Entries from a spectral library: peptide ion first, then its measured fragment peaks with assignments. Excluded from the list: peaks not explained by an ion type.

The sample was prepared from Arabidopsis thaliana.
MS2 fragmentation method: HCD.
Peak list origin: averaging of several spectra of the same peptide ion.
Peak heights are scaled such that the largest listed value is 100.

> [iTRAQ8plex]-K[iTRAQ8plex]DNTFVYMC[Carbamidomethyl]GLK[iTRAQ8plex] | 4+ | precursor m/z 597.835
136.075,100 imm(Y)
451.312,80 y1
607.848,75 b5++
534.312,44 b4++
426.768,43 b2++
657.381,39 b6++
525.309,38 b4-H2O++
133.043,24 imm(C(cam))
483.789,24 b3++
104.052,20 imm(M)
621.413,16 y3
369.258,13 b1++
305.207,11 tag ion
218.058,11 C[Carbamidomethyl]G internal
564.398,10 y2
Estimated probability: 99%

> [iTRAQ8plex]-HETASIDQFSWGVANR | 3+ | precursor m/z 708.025
110.071,100 imm(H)
516.287,68 y5
406.711,65 b5-H2O++
175.118,64 y1
336.682,63 b3++
789.396,60 y7
442.267,57 b1
159.091,50 imm(W)
327.677,50 b3-H2O++
286.159,46 b2++
221.637,45 b1++
702.370,32 y6
414.271,30 a1
812.413,29 b5-H2O
343.173,28 y3-NH3
372.200,27 b4++
360.196,27 y3
571.309,27 b2
415.716,26 b5++
936.472,26 y8
363.196,25 b4-H2O++
272.134,23 y2-NH3
743.396,21 b4
830.426,21 b5
305.210,21 tag ion
Estimated probability: 99%

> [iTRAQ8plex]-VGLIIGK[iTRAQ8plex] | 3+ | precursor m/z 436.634
461.299,100 b2
574.385,55 b3
508.328,39 y2
546.385,32 a3
404.276,28 b1
451.301,16 y1
Estimated probability: 99%